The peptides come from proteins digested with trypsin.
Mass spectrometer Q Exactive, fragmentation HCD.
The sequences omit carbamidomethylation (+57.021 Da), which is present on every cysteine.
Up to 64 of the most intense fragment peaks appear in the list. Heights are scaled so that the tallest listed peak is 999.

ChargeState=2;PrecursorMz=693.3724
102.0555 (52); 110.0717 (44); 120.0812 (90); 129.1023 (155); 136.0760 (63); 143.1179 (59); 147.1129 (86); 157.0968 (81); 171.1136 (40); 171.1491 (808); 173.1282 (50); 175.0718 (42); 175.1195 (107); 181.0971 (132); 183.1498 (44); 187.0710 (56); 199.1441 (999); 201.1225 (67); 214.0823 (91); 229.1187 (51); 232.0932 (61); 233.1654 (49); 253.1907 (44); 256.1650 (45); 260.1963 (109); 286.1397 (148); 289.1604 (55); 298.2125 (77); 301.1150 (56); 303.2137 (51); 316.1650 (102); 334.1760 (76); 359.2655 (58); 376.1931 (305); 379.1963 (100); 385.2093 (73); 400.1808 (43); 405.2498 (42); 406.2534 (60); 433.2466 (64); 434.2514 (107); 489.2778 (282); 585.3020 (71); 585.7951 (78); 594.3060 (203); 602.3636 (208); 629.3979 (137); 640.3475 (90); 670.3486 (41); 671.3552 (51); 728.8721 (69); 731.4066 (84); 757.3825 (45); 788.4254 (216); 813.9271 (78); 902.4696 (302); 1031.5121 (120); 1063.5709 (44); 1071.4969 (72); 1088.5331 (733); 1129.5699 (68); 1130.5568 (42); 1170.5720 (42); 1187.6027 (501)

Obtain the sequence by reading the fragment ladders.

The 2+ precursor ion, m/z 693.3724, has neutral mass 1384.730 Da.

y series, C-terminal end first, starting from the mass of water plus a proton (19.018):
y1 175.1195: +156.1017 = R
y2 289.1604: +114.0409 = N
y3 376.1931: +87.0327 = S
y4 489.2778: +113.0847 = L/I
y5 602.3636: +113.0858 = L/I
y6 731.4066: +129.0430 = E
y7 788.4254: +57.0188 = G
y8 902.4696: +114.0442 = N
y9 1031.5121: +129.0425 = E
y10 1088.5331: +57.0210 = G
y11 1187.6027: +99.0696 = V
What is left from the last y ion to MH+: 198.13 = perhaps V + V

b ions read from the N-terminal end; the starting point is a proton (1.007):
b2 199.1441: +198.1368 = perhaps V + V
b3 298.2125: +99.0684 = V

Result: [198.1368 Da]VGENGELLSNR, incomplete where a mass is shown. L = Leu or Ile.

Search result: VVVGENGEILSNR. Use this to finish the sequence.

- VV: calculated 198.137, observed 198.1368
The whole peptide comes to 1384.731 Da, against 1384.730 measured.

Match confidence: near certain
What each peak is: y1 175.1195; y2 289.1604; y3 376.1931; y4 489.2778; y5 602.3636; y6 731.4066; y7 788.4254; y8 902.4696; y9 1031.5121; y10 1088.5331; y11 1187.6027; y11^2 594.3060; b2 199.1441; b3 298.2125; y10-NH3 1071.4969; y11-NH3 1170.5720; y11-H2O^2 585.3020; y11-NH3^2 585.7951; a2 171.1491; int(VG-CO) 129.1023; int(VG) 157.0968; int(LS-CO) 173.1282; int(GE) 187.0710; int(LS) 201.1225; int(VVG) 256.1650; int(VGE) 286.1397; int(GEN) 301.1150; int(VVGE) 385.2093; int(VGEN) 400.1808; immonium E 102.0555